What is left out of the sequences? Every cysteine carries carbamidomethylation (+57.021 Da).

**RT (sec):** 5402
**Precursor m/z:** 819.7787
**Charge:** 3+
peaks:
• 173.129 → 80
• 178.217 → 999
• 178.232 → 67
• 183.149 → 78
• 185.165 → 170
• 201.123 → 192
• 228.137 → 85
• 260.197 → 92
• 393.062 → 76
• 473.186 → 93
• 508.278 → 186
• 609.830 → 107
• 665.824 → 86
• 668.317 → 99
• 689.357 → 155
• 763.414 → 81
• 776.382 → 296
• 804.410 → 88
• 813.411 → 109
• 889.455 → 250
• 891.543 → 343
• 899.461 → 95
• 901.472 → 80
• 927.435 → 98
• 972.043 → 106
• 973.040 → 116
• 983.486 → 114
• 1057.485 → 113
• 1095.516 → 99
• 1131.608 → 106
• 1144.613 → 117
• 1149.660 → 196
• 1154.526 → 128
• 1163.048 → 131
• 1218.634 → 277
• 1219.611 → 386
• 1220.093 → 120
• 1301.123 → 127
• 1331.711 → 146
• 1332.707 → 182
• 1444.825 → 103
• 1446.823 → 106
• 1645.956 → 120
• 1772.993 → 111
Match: LSENAGIQSLLLSK(+114.04)ISQDADLK
Probability correct: 0.99
Also possible: none close
Modified residues: a diglycine remnant of ubiquitin on K14
Formula: C105H181N29O38
Error: +0.8 ppm
Explained intensity: 35%
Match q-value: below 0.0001
Measured neutral mass: 2456.314 Da
Peak identities:
- 260.197: y2
- 689.357: y6
- 776.382: y7
- 889.455: y8
- 1131.608: y9
- 1218.634: y10
- 609.830: y10++
- 1331.711: y11
- 1444.825: y12
- 1772.993: y15
- 972.043: y17++
- 201.123: b2
- 813.411: b8
- 668.317: b7-NH3
- 173.129: a2
- 1332.707: y11 isotope

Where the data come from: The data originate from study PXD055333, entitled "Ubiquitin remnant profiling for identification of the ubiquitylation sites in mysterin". Sample origin: Homo sapiens. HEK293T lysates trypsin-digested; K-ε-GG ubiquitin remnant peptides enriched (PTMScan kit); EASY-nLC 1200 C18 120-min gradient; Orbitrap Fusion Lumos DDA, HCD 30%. Sample conditions: strain: HEK293T; material: cells; genotype: mysterin RING finger mutant (H4014N) overexpression; extract: K-ε-GG ubiquitin remnant peptide enrichment. Digestion was done with trypsin. Fragment spectra were generated by HCD and measured on Orbitrap Fusion Lumos.